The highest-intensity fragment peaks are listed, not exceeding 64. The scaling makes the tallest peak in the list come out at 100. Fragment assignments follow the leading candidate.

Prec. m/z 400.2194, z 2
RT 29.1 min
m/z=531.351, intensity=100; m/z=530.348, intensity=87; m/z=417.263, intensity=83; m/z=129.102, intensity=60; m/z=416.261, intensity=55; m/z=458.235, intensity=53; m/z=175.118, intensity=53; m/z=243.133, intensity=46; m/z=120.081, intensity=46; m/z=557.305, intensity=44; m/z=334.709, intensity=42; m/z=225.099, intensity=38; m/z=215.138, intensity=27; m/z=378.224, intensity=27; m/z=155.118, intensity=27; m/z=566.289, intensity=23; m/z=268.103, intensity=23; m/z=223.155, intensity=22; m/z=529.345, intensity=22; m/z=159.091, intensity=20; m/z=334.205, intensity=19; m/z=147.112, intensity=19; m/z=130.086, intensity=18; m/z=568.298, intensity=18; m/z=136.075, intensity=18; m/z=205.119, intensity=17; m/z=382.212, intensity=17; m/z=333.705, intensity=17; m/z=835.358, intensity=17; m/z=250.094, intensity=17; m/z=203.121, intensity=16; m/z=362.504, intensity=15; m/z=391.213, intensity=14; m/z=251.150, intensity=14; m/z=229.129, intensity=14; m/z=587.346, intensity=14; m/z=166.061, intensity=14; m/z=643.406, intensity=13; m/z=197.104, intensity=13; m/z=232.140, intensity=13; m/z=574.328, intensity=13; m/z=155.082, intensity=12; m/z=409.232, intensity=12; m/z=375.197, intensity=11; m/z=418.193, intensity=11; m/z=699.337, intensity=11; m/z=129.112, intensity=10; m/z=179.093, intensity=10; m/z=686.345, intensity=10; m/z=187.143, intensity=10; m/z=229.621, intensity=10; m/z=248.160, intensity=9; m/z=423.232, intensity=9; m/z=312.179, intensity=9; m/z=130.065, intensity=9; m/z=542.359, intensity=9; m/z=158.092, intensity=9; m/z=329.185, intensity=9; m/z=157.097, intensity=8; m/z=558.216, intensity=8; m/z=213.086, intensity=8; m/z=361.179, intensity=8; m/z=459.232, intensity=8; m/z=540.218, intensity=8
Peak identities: 175.12 = y(1), 232.14 = y(2), 361.18 = y(3), 458.24 = y(4), 229.62 = y(4)++, 557.31 = y(5), 686.35 = y(6), 243.13 = b(2), 568.30 = b(5), 158.09 = y(1)-NH3, 215.14 = a(2), 391.21 = parent-H2O++, 129.11 = R immonium
Likeliest peptide: LEVPEGR
Reliability: secure
Other candidates: none
PTMs: none | Chemical formula: C34H58N10O12 | Theoretical neutral mass: 798.4236 Da | Bonds covered: 6 of 6 | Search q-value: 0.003 | Precursor neutral mass: 798.424 Da | Residues whose order the peaks leave open: none

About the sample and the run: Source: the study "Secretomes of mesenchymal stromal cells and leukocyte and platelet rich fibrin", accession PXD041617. The origin of the sample is Homo sapiens. Sample details: material: L-PRF conditioned medium; extract: conditioned medium, 3 kDa ultrafiltration. The protein sample was treated with trypsin for digestion. MS2 spectra: HCD, acquired on LTQ Orbitrap Elite.